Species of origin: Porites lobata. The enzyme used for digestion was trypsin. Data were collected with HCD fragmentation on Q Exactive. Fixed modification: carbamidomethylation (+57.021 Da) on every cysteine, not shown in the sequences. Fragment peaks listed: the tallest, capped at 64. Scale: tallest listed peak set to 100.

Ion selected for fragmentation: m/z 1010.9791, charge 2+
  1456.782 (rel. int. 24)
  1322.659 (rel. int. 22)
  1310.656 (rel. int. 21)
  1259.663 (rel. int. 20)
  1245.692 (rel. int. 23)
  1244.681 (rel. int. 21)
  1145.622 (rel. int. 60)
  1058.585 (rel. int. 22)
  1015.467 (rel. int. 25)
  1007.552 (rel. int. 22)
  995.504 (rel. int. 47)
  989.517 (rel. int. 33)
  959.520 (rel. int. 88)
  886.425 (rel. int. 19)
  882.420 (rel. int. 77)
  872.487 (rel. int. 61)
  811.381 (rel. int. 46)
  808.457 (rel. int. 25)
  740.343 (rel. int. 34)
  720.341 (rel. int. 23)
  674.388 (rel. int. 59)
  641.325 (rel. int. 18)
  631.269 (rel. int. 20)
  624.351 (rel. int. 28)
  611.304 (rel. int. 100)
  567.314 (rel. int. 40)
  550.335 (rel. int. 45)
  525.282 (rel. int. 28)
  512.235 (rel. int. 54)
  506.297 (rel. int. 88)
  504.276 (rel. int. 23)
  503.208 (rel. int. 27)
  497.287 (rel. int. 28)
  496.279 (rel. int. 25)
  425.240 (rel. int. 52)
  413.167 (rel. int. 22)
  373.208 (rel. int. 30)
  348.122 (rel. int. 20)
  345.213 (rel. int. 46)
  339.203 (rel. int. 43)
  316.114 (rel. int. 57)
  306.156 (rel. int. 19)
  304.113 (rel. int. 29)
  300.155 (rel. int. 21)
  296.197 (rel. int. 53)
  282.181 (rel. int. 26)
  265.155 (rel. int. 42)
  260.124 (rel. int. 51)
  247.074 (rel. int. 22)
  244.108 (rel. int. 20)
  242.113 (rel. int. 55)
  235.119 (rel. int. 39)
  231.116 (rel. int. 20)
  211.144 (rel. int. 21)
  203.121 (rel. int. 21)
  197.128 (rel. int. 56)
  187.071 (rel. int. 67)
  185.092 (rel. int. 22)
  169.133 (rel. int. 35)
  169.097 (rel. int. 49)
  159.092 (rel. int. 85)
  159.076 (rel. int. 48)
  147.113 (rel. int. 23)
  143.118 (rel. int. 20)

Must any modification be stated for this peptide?
Negative.

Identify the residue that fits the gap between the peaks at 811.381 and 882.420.
The peaks are 71.039 apart, matching alanine (A) with residue mass 71.037.

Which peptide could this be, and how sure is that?
DAEPVVEAALQQASTDMVF
Estimated confidence: almost certain
Other contenders: nothing close

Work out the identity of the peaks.
a2	159.076
b2	187.071
int(AST-H2O)	242.113
int(AST)	260.124
y2	265.155
int(PVV)	296.197
int(VEA)	300.155
int(STD)	304.113
b3	316.114
int(TDM)	348.122
b4	413.167
int(EPVV)	425.240
int(PVVEA)	496.279
b5	512.235
int(PVVEAA)	567.314
b6	611.304
b7	740.343
b8	811.381
b9	882.420
b10	995.504
b13	1322.659

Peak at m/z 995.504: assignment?
The peak at m/z 995.504 comes from b10, that is, the first 10 residues (DAEPVVEAAL), charge 1+.

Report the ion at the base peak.
The peak at m/z 611.304 belongs to b6, i.e. the first 6 residues (DAEPVV), charge 1+.